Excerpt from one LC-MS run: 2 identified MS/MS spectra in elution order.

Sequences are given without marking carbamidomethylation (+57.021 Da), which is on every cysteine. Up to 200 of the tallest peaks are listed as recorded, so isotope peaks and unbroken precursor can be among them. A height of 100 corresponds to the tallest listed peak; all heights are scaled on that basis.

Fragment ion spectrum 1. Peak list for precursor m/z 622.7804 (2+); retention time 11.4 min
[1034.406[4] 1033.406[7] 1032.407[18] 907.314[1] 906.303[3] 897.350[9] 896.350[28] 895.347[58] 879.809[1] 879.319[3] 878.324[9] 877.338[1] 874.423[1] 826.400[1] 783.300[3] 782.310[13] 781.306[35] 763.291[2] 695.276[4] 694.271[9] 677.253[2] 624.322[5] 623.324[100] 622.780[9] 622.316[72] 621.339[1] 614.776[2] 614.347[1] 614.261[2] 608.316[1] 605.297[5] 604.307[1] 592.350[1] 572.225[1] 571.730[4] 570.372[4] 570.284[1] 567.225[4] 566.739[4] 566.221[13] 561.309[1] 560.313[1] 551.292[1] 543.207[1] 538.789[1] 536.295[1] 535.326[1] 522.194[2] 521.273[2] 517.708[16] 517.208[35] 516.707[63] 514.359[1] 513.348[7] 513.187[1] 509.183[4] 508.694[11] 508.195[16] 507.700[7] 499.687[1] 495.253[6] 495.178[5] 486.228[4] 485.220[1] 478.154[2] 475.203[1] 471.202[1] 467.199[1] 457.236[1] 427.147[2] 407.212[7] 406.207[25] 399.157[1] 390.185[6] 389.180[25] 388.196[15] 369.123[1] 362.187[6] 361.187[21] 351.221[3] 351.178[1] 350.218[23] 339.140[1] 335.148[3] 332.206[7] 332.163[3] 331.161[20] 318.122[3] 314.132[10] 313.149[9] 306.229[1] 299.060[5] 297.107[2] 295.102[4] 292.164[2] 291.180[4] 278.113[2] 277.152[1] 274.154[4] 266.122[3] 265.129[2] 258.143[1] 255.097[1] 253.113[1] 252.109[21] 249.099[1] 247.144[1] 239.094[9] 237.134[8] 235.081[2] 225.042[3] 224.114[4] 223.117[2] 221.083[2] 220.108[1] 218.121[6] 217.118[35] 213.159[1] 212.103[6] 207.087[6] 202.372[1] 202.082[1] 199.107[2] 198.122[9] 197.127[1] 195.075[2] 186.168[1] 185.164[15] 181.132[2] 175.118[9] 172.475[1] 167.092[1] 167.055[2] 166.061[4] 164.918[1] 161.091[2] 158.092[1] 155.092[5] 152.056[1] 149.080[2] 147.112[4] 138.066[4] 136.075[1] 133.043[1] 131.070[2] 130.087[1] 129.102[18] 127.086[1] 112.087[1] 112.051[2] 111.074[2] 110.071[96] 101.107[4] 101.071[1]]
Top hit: LVHNSQACCR (confidence 90%)
Precursor error: -7.0 ppm
Taxon: Homo sapiens
Precursor neutral mass: 1243.546 Da
Peak assignments:
* 175.12 = y1
* 335.15 = y2
* 495.18 = y3
* 566.22 = y4
* 694.27 = y5
* 781.31 = y6
* 895.35 = y7
* 1032.41 = y8
* 516.71 = y8++
* 213.16 = b2
* 350.22 = b3
* 551.29 = b5
* 158.09 = y1-NH3
* 318.12 = y2-NH3
* 478.15 = y3-NH3
* 677.25 = y5-NH3
* 763.29 = y6-H2O
* 877.34 = y7-H2O
* 878.32 = y7-NH3
* 507.70 = y8-H2O++
* 508.20 = y8-NH3++
* 332.21 = b3-H2O
* 185.16 = a2
* 622.78 = parent++
* 202.08 = int. NS
* 224.11 = int. HN-CO
* 237.13 = int. VH
* 252.11 = int. HN
* 339.14 = int. HNS
* 351.18 = int. VHN
* 467.20 = int. HNSQ
* 101.07 = immonium Q
* 110.07 = immonium H
* 112.09 = immonium R-NH3
* 133.04 = immonium C(cam)
* 111.07 = immonium H isotope
* 186.17 = a2 isotope
* 253.11 = int. HN isotope
* 351.22 = b3 isotope
* 508.69 = y8-NH3++ isotope
* 517.21 = y8++ isotope
* 517.71 = y8++ 2nd isotope
* 567.23 = y4 isotope
* 695.28 = y5 isotope
* 782.31 = y6 isotope
* 896.35 = y7 isotope
* 897.35 = y7 2nd isotope
* 1033.41 = y8 isotope
* 1034.41 = y8 2nd isotope

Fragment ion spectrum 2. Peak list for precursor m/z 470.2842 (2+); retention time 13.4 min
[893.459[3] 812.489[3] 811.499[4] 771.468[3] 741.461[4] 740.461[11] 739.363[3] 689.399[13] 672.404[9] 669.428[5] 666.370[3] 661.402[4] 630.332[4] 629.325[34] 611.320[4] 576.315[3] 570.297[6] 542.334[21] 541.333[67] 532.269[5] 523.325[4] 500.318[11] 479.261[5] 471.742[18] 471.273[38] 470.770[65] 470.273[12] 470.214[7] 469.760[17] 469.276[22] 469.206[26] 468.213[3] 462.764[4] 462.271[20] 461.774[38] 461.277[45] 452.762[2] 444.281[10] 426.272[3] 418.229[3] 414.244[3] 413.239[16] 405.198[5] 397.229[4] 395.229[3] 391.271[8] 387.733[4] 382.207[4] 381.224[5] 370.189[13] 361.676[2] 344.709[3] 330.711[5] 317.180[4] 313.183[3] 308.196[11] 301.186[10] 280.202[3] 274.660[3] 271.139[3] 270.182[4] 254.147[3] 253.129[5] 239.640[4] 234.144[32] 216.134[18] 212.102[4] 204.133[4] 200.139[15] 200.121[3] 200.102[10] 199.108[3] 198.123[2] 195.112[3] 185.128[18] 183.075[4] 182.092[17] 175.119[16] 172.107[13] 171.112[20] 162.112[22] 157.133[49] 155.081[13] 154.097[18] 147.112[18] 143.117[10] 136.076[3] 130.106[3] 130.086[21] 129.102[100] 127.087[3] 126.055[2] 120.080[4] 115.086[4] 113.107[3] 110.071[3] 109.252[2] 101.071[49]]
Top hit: QAAKPPISK (confidence 99%)
Precursor error: -1.1 ppm
Taxon: Homo sapiens
Precursor neutral mass: 938.554 Da
Peak assignments:
* 147.11 = y1
* 234.14 = y2
* 444.28 = y4
* 541.33 = y5
* 669.43 = y6
* 740.46 = y7
* 811.50 = y8
* 200.10 = b2
* 271.14 = b3
* 200.12 = b4++
* 397.23 = b8++
* 129.10 = y1-H2O
* 130.09 = y1-NH3
* 216.13 = y2-H2O
* 426.27 = y4-H2O
* 523.33 = y5-H2O
* 182.09 = b2-H2O
* 183.08 = b2-NH3
* 253.13 = b3-H2O
* 381.22 = b4-H2O
* 382.21 = b4-NH3
* 479.26 = b5-NH3
* 239.64 = b5-H2O++
* 576.32 = b6-NH3
* 689.40 = b7-NH3
* 344.71 = b7-H2O++
* 101.07 = a1
* 172.11 = a2
* 461.28 = parent-H2O++
* 195.11 = int. PP
* 200.14 = int. AK
* 308.20 = int. PPI
* 395.23 = int. PPIS
* 130.11 = y1-H2O isotope
* 542.33 = y5 isotope
* 741.46 = y7 isotope

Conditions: Sample from Homo sapiens. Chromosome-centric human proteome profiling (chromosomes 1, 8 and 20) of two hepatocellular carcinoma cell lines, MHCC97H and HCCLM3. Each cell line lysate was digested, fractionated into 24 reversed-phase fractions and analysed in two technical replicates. Recorded for this sample: run type: fraction series; strain: MHCC97H; material: cells; health: hepatocellular carcinoma; method: Q Exactive, data-dependent LC-MS/MS. Fragment ions were generated by HCD.